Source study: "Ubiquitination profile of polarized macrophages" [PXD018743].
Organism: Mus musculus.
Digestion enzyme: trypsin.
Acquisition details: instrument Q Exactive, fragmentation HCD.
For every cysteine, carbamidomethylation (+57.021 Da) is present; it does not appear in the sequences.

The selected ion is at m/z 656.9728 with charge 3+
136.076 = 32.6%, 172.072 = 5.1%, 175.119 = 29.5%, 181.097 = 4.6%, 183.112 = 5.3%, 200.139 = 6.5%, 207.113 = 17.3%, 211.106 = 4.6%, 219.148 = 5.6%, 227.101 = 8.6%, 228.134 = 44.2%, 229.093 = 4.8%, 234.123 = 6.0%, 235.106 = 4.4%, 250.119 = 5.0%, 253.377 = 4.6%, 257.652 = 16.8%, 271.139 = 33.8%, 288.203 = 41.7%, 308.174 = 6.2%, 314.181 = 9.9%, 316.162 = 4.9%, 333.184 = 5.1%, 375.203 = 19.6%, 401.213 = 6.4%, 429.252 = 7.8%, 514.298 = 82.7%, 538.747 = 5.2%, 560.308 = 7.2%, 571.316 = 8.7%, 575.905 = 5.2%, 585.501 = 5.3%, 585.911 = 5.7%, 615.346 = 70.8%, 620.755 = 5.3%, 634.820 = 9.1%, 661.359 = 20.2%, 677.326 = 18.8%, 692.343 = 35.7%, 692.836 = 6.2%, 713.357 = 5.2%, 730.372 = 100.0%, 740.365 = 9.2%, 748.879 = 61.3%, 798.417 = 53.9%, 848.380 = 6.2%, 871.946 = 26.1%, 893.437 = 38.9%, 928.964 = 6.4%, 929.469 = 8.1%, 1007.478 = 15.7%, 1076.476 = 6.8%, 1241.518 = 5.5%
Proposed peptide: AK[GG]SFEGNNNYDTPELR
How sure: 99%
Mods: a diglycine remnant of ubiquitin on K2
Formula: C83H125N25O31
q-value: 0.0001
Organism: Mus musculus
Neutral mass: 1967.897 Da
Assignments: 136.076 [imm. Y]; 172.072 [int. GN]; 175.119 [y1]; 207.113 [int. SF-CO]; 227.101 [int. PE]; 229.093 [int. NN]; 235.106 [int. SF]; 257.652 [y4^2+]; 288.203 [y2]; 308.174 [y5^2+]; 314.181 [b2]; 401.213 [b3]; 514.298 [y4]; 615.346 [y5]; 677.326 [b5]; 730.372 [y6]; 848.380 [b7]; 893.437 [y7]; 1007.478 [y8]; 1076.476 [b9]